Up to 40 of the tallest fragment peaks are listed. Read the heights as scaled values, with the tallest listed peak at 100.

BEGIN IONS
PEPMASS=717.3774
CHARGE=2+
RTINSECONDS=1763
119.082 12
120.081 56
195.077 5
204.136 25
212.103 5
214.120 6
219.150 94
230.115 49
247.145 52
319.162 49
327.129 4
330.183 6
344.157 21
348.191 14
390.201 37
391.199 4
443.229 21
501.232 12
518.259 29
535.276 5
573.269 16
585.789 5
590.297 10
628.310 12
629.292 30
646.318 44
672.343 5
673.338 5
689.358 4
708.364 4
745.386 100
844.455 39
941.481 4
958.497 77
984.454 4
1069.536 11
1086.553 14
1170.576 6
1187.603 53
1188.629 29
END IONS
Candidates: {"FVTQNVVQQAN[Deamidated]GK": 0.99}
Molecular formula: C62H100N18O21
Theoretical neutral mass: 1432.7310 Da
Explained intensity: 92%
Taxon: Homo sapiens
Residues whose order the peaks leave open: F1-V2, G12-K13
Annotation: y2 = 204.14, y3 = 319.16, y4 = 390.20, y5 = 518.26, y6 = 646.32, y7 = 745.39, y8 = 844.46, y9 = 958.50, y10 = 1086.55, y11 = 1187.60, b2 = 247.15, b3 = 348.19, b5 = 590.30, b6 = 689.36, y5-NH3 = 501.23, y6-NH3 = 629.29, y9-NH3 = 941.48, y10-NH3 = 1069.54, y10-NH3^2+ = 535.28, y11-NH3 = 1170.58, y11-NH3^2+ = 585.79, b3-H2O = 330.18, b5-NH3 = 573.27, b6-NH3 = 672.34, a2 = 219.15, precursor-H2O^2+ = 708.36, int. TQ-H2O = 212.10, int. NV = 214.12, int. TQ = 230.12, int. TQN = 344.16, int. VTQN = 443.23, imm. F = 120.08

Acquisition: Sample species: Homo sapiens. Fragment ions were generated by HCD.